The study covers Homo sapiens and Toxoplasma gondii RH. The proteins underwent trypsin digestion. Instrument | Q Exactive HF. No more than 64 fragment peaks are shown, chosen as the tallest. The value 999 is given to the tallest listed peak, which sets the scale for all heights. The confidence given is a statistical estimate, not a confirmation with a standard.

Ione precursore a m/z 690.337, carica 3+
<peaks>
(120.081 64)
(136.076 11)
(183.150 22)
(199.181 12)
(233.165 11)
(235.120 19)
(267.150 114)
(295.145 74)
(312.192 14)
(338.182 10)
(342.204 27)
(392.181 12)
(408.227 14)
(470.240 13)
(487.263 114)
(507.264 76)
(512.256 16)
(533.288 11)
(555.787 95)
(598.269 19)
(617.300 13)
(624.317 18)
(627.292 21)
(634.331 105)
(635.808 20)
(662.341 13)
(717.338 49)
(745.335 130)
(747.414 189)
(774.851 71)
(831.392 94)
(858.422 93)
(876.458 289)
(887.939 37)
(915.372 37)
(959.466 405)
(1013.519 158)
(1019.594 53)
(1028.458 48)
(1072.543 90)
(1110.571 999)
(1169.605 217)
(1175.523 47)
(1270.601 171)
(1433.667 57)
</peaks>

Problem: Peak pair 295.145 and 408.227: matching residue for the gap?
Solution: The residue mass of leucine or isoleucine (L/I) is 113.084, which matches the gap of 113.082.

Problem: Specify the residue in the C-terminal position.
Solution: That is arginine (R).

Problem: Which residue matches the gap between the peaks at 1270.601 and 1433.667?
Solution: With a residue mass of 163.063, tyrosine (Y) matches the gap of 163.066.

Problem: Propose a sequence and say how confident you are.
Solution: FFLLDYC(+57.02)PHELFPNTR
Posterior probability: 99%

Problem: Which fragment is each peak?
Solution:
Imm-F	120.081
Imm-Y	136.076
internal PH	235.120
a2	267.150
b2	295.145
internal LLD	342.204
internal LDY	392.181
b3	408.227
y4-NH3	470.240
y4	487.263
y8^2	507.264
y9^2	555.787
y5-NH3	617.300
internal PHELF	624.317
y10-NH3^2	627.292
y5	634.331
y10^2	635.808
y11^2	717.338
y6	747.414
y12^2	774.851
y13^2	831.392
y7	876.458
y14^2	887.939
y8	1013.519
y9	1110.571
y10	1270.601
y11	1433.667

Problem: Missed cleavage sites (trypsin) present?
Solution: No missed cleavages.

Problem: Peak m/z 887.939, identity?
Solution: m/z 887.939 is y14^2: the last 14 residues (LLDYCPHELFPNTR), charge 2+.

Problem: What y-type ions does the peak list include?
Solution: y4, y5, y6, y7, y8, y9, y10, y11, y12, y13 and y14.

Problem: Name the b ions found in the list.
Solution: b2 and b3.